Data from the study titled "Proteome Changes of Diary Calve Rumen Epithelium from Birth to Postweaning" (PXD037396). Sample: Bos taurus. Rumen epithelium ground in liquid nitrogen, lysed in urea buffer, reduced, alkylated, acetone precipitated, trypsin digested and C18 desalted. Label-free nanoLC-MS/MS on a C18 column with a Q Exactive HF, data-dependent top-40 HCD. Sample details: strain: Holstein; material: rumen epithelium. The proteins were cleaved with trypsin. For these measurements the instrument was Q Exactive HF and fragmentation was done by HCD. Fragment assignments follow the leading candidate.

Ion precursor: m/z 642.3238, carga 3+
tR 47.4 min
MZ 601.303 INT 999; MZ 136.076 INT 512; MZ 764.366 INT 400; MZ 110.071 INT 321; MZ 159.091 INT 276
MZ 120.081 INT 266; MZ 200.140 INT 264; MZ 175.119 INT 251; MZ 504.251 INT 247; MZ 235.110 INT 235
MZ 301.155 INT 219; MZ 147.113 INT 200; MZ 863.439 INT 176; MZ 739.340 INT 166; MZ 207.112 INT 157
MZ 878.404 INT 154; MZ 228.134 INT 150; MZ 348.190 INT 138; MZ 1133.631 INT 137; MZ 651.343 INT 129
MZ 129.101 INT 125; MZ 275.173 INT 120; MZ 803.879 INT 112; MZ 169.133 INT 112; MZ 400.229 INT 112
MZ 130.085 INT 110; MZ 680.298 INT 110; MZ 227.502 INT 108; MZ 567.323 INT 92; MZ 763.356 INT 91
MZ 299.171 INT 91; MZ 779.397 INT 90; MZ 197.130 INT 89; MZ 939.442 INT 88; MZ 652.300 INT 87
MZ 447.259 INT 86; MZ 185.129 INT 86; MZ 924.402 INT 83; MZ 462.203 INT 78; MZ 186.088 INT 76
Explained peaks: 136.076 Imm-Y; 175.119 y1; 185.129 internal AL; 186.088 internal NA; 207.112 a2; 235.110 b2; 301.155 y6²⁺; 348.190 b3; 447.259 b4; 504.251 y5; 601.303 y6; 764.366 y7; 863.439 y8; 878.404 b8
Possible peptides:
  YALVVC(+57.02)GDIAVYPSGNAR 0.99
Modifications: carbamidomethylation on C6 | Monoisotopic mass: 1923.9513 Da | Error: -0.9 ppm | Intensity explained: 51% | Bond coverage: 9 of 17 | Species: Bos taurus